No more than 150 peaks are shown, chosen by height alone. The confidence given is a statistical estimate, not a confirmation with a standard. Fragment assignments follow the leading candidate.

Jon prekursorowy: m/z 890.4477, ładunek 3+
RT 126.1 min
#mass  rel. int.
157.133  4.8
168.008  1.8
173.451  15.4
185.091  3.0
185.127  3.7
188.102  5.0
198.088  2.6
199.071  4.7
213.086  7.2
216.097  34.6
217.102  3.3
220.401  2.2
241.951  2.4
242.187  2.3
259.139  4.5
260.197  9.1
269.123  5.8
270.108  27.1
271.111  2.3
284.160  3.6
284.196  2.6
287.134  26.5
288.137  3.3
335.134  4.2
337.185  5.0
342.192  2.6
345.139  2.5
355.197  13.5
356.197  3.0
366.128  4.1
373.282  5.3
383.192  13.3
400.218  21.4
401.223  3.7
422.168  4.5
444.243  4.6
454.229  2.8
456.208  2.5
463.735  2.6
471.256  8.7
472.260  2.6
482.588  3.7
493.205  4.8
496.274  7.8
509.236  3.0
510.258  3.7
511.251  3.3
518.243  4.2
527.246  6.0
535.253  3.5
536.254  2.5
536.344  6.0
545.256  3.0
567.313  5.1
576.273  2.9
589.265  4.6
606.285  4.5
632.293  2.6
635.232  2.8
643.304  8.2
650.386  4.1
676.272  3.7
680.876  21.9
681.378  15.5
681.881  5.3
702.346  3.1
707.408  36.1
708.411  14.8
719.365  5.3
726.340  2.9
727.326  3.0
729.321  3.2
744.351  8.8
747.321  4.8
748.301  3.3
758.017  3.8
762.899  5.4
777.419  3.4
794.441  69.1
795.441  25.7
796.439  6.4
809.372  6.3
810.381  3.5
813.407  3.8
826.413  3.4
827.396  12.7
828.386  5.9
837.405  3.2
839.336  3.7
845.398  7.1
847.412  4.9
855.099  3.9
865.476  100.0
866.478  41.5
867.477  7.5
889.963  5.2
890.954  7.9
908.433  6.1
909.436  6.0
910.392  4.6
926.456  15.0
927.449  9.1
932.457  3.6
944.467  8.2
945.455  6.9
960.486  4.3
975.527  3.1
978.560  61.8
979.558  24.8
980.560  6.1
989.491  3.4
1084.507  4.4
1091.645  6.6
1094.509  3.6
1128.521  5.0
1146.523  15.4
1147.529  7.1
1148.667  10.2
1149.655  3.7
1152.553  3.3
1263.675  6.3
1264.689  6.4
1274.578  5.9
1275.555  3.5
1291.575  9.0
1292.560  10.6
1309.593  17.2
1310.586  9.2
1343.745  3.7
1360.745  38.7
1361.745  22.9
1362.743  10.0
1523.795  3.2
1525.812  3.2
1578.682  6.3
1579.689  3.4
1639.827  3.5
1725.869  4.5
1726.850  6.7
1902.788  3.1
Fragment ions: y2 +IK (260.197), y3 +I (373.282), y4 +Y (536.344), y5 +N (650.386), y6 +G (707.408), y7 +S (794.441), y8 +A (865.476), y9 +L (978.560), y10 +L (1091.645), y11 +G (1148.667), y13 +PD (1360.745), y13++ (680.876), y14 +Y (1523.795), y16 +SD (1725.869), b2 +NT (216.097), b3 +A (287.134), b4 +I (400.218), b5 +A (471.256), b7 +GD (643.304), b8 +T (744.351), b9 +T (845.398), b10 +V (944.467), b12 +SD (1146.523), b13 +Y (1309.593), b16 +PDG (1578.682), y2-H2O (242.187), y7-NH3 (777.419), b2-H2O (198.088), b2-NH3 (199.071), b3-H2O (269.123), b3-NH3 (270.108), b4-NH3 (383.192), b5-NH3 (454.229), b6-NH3 (511.251), b8-H2O (726.340), b8-NH3 (727.326), b10-H2O (926.456), b12-H2O (1128.521), b13-H2O (1291.575), b13-NH3 (1292.560), a2 (188.102), a3 (259.139), int. AI-CO (157.133), int. PD-CO (185.091), int. AI (185.127), int. PD (213.086), int. GLL (284.196), int. GNY (335.134), int. AGDT (345.139), int. SDY (366.128), int. SGNY (422.168), int. PDGLL (496.274), int. PDGLLA (567.313), b2 iso1 (217.102), b3-NH3 iso1 (271.111), b3 iso1 (288.137), b4 iso1 (401.223), b5 iso1 (472.260), y13++ iso1 (681.378), y13++ iso2 (681.881), y6 iso1 (708.411), y7 iso1 (795.441), y7 iso2 (796.439), y8 iso1 (866.478), y8 iso2 (867.477), y9 iso1 (979.558), y9 iso2 (980.560), b12 iso1 (1147.529), b13 iso1 (1310.586), y13 iso1 (1361.745), y13 iso2 (1362.743), b16 iso1 (1579.689)
Putative peptide: NTAIAGDTTVSDYPDGLLASGNYIIK [99%]
Calculated monoisotopic mass: 2668.3232 Da | Precursor error: -0.7 ppm | Bond coverage: 20 of 25

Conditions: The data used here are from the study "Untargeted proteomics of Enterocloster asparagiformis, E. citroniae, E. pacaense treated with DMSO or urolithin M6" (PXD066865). Digestion enzyme: trypsin. The data come from Orbitrap Fusion.